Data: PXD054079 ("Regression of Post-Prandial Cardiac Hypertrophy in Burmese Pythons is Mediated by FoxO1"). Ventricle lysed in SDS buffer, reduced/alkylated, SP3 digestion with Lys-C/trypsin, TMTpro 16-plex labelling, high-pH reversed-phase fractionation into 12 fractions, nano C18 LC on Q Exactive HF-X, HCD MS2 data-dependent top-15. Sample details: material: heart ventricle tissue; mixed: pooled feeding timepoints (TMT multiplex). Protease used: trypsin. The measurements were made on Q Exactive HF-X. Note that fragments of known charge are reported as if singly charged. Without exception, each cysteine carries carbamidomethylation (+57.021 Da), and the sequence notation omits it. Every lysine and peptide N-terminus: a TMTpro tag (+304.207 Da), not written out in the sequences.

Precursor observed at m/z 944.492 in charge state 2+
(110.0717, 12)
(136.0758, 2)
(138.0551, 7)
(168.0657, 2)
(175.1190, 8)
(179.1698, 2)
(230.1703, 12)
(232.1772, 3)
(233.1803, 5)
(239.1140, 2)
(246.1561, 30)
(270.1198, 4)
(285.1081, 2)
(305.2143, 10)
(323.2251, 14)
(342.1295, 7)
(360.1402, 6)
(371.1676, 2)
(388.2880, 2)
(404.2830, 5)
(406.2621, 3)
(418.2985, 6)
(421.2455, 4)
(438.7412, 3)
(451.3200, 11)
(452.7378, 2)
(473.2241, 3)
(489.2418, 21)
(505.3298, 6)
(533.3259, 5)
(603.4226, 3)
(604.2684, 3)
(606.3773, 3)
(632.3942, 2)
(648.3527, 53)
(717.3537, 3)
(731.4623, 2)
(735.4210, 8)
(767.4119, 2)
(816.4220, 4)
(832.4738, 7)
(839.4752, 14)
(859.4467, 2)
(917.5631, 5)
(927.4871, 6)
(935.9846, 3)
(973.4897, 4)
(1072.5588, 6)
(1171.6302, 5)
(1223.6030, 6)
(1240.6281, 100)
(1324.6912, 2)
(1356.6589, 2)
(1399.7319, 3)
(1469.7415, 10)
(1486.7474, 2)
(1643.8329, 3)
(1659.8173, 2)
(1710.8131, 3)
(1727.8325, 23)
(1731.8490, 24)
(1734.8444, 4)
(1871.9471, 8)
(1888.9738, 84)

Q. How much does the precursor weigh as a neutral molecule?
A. 1886.969 Da = 2 × (m/z − 1.00728).

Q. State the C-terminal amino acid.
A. Arginine, written R.

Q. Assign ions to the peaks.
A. 175.1190 y1 | 246.1561 y2 | 489.2418 y4 | 604.2684 y5 | 717.3537 y6 | 816.4220 y7 | 1240.6281 y11 | 533.3259 b2 | 648.3527 b3 | 859.4467 b5 | 973.4897 b6 | 1072.5588 b7 | 1171.6302 b8 | 1399.7319 b10 | 1223.6030 y11-NH3 | 505.3298 a2 | 935.9846 precursor-NH3++ | 305.2143 whole tag

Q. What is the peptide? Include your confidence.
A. DLDPNNVVLDQDAR
Certainty: 95%

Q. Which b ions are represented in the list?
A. b2, b3, b5, b6, b7, b8 and b10.

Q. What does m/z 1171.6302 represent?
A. What appears at m/z 1171.6302 is b8, namely the first 8 residues (DLDPNNVV), charge 1+.

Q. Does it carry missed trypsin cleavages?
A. No.

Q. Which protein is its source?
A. Zinc finger CCHC domain-containing protein 17 (ZCCHC17, A0A9F5ISB8), residues 89 to 102.